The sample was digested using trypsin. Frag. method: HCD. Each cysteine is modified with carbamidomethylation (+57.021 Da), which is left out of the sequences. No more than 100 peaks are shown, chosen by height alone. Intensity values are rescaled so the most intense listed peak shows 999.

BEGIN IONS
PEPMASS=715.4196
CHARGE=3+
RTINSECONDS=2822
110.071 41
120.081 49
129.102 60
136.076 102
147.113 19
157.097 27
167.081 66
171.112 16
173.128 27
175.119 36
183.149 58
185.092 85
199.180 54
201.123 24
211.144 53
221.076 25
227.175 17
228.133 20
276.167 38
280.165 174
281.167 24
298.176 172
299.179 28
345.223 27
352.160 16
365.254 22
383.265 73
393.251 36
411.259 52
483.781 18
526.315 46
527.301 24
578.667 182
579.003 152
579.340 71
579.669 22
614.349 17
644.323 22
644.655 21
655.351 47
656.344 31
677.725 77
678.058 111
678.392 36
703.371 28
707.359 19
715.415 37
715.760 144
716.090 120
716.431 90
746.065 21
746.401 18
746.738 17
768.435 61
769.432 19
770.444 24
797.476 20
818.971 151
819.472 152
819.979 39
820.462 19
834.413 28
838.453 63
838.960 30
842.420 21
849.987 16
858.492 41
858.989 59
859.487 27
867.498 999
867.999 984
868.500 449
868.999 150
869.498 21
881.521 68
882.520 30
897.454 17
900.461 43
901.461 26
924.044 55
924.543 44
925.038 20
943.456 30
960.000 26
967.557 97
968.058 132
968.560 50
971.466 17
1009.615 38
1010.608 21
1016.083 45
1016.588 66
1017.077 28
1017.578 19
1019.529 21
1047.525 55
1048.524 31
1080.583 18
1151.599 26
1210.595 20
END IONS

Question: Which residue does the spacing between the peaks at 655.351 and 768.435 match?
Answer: Spacing 113.084 -> leucine or isoleucine (L/I), residue mass 113.084.

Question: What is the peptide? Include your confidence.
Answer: IPSLPPSTQTLKLIETHLR (confident)

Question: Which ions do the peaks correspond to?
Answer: imm H 110.071, int(PS-CO) 157.097, int(PS-H2O) 167.081, int(SL-CO) 173.128, y1 175.119, a2 183.149, int(PS) 185.092, int(LI-CO) 199.180, int(SL) 201.123, b2 211.144, int(LI) 227.175, b3-H2O 280.165, b3-H2O isotope 281.167, b3 298.176, b3 isotope 299.179, a4 383.265, b4-H2O 393.251, b4 411.259, y5 655.351, y18+++ 677.725, y18+++ isotope 678.058, y18+++ 2nd isotope 678.392, precursor+++ 715.415, y6 768.435, y6 isotope 769.432, y13++ 770.444, y14++ 818.971, y14++ isotope 819.472, y14++ 2nd isotope 819.979, y15-H2O++ 858.492, y15-NH3++ 858.989, y15-NH3++ isotope 859.487, y15++ 867.498, y15++ isotope 867.999, y15++ 2nd isotope 868.500, y15++ 3rd isotope 868.999, y7 881.521, y7 isotope 882.520, y16++ 924.044, y16++ isotope 924.543, y16++ 2nd isotope 925.038, y17++ 967.557, y17++ isotope 968.058, y17++ 2nd isotope 968.560, y8 1009.615, y18++ 1016.083, y18++ isotope 1016.588